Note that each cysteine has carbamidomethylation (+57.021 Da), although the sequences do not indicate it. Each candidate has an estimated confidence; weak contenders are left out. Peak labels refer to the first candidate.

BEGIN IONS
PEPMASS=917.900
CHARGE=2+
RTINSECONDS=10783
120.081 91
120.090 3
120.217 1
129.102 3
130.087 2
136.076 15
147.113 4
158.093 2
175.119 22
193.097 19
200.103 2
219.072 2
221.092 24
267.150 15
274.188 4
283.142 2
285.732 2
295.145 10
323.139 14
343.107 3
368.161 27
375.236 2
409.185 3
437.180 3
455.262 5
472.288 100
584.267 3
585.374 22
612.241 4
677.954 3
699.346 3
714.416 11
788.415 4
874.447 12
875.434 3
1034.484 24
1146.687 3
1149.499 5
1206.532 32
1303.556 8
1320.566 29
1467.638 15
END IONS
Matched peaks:
ion	m/z
y1	175.119
y2	274.188
y3	375.236
y4	472.288
y5	585.374
y6	714.416
y7	874.447
y8	1034.484
y9	1149.499
y10	1206.532
y11	1320.566
y12	1467.638
b2	221.092
b3	368.161
y1-NH3	158.093
y4-NH3	455.262
b5-NH3	612.241
a2	193.097
internal FF-CO	267.150
internal FF	295.145
internal FFN	409.185
imm F	120.081
imm Y	136.076
Rank 1: GYFFNGDCCELPTVR (99%)
Modified residues: only the fixed ones | Elemental formula: C80H115N21O25S2 | Monoisotopic mass: 1833.7814 Da | Observed mass: 1833.785 Da

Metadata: The sample was taken from Homo sapiens. Experimental condition: strain: HEK293T; material: cells; method: Q Exactive, data-dependent MS/MS. Fragmentation type: HCD.